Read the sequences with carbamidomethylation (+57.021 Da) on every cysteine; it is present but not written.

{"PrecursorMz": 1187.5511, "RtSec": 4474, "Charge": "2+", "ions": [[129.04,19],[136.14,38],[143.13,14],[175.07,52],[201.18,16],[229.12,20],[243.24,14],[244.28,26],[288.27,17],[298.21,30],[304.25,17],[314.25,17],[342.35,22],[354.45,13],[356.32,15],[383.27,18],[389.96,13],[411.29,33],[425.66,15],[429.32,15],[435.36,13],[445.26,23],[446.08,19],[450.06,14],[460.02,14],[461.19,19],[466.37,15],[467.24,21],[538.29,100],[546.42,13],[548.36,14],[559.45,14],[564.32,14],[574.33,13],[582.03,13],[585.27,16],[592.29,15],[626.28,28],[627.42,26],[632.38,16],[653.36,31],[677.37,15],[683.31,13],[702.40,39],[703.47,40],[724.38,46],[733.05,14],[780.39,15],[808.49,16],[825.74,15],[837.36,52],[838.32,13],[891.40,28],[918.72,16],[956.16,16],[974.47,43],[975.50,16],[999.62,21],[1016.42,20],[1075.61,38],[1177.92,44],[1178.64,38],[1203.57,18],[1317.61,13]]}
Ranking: {"LDLSYSETFNQTHLADAYER at M+1": "90%"}
Modifications: none; Chemical formula: C104H153N27O37; Order not fixed by the main ion series: L1-D2, S6-E7
Fragment annotation: {"175.07": "y1 +R", "304.25": "y2 +E", "467.24": "y3 +Y", "538.29": "y4 +A", "653.36": "y5 +D", "724.38": "y6 +A", "837.36": "y7 +L", "974.47": "y8 +H", "1075.61": "y9 +T", "1203.57": "y10 +Q", "1317.61": "y11 +N", "733.05": "y12 2+ +F", "1016.42": "y17 2+", "229.12": "b2 +LD", "342.35": "b3 +L", "429.32": "b4 +S", "592.29": "b5 +Y", "808.49": "b7 +SE", "411.29": "b4-H2O", "574.33": "b5-H2O", "891.40": "b8-H2O", "201.18": "a2", "314.25": "a3", "564.32": "a5", "780.39": "a7", "1177.92": "p-H2O 2+", "136.14": "immonium Y", "838.32": "y7 13C", "975.50": "y8 13C"}

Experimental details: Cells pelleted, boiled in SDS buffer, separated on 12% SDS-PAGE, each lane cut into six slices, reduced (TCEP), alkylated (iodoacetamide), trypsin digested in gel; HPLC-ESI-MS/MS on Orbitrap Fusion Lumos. Sample conditions: organism: Salmonella enterica serovar Typhimurium; material: cells; medium: M9CA medium with glucose. Proteolysis: trypsin. Spectra were acquired on Orbitrap Fusion Lumos. MS2 resolution: low (0.5 m/z tolerance).